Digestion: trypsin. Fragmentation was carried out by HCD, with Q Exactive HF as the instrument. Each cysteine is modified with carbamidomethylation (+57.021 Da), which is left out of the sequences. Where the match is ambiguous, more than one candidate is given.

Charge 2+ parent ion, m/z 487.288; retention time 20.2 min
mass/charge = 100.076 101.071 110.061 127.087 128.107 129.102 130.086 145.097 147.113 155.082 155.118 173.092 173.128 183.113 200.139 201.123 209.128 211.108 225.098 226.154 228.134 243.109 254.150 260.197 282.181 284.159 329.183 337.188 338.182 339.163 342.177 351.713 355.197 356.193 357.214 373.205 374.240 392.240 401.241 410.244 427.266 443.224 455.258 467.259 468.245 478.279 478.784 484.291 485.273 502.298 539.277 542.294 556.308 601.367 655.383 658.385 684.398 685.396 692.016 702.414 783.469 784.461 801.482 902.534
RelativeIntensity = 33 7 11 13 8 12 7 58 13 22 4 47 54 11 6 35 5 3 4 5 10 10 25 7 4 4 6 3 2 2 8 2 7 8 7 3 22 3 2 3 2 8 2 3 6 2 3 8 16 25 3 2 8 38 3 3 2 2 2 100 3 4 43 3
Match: ATVTVQNLK
Confidence: high, 99%
Modified residues: none
Formula: C42H76N12O14
Intensity explained: 83%
Measured neutral mass: 972.561 Da
Specificity: one end was not made by the enzyme
Matched peaks:
m/z 147.11: y1
m/z 260.20: y2
m/z 374.24: y3
m/z 502.30: y4
m/z 601.37: y5
m/z 702.41: y6
m/z 351.71: y6²⁺
m/z 801.48: y7
m/z 401.24: y7²⁺
m/z 902.53: y8
m/z 173.09: b2
m/z 373.21: b4
m/z 129.10: y1-H2O
m/z 130.09: y1-NH3
m/z 357.21: y3-NH3
m/z 484.29: y4-H2O
m/z 485.27: y4-NH3
m/z 684.40: y6-H2O
m/z 783.47: y7-H2O
m/z 784.46: y7-NH3
m/z 392.24: y7-H2O²⁺
m/z 155.08: b2-H2O
m/z 254.15: b3-H2O
m/z 355.20: b4-H2O
m/z 145.10: a2
m/z 478.28: p-H2O²⁺
m/z 173.13: TV-CO internal
m/z 183.11: TV-H2O internal
m/z 200.14: VQ-CO internal
m/z 201.12: TV internal
m/z 228.13: VQ internal
m/z 243.11: QN internal
m/z 329.18: TVQ internal
m/z 342.18: VQN internal
m/z 356.19: QNL internal
m/z 443.22: TVQN internal
m/z 455.26: VQNL internal
m/z 101.07: immonium Q
m/z 478.78: p-H2O²⁺ iso1